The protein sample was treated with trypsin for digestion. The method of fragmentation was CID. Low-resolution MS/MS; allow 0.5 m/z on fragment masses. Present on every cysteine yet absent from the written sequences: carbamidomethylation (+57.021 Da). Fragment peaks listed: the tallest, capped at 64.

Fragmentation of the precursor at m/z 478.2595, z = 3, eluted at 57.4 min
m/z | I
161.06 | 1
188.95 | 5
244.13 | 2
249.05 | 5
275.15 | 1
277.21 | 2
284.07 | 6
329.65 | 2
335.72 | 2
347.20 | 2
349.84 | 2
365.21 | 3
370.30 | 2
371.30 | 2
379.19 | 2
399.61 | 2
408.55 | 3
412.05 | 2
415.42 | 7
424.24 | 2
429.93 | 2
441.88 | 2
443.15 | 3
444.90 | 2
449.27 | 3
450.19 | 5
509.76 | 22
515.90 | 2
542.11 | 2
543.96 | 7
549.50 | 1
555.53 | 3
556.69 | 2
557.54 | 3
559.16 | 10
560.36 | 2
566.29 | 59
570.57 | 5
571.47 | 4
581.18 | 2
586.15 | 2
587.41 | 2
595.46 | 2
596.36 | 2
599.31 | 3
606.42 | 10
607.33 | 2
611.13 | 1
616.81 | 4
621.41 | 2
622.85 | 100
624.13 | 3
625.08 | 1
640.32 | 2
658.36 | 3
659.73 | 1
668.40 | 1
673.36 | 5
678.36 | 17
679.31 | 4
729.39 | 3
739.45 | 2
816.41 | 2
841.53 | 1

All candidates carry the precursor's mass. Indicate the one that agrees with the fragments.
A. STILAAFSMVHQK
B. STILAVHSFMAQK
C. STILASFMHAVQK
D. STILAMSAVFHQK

STILAMSAVFHQK, option D. Count of matched b and y ions: 11 for A, 10 for B, 8 for C and 15 for D.

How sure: 99%
Explained peaks: 188.95 (b2), 284.07 (b3-H2O), 365.21 (y6^2), 509.76 (y9^2), 559.16 (y4), 560.36 (y4 iso1), 566.29 (y10^2), 599.31 (b6-H2O), 622.85 (y11^2), 658.36 (y5), 673.36 (y12^2), 729.39 (y6), 816.41 (y7)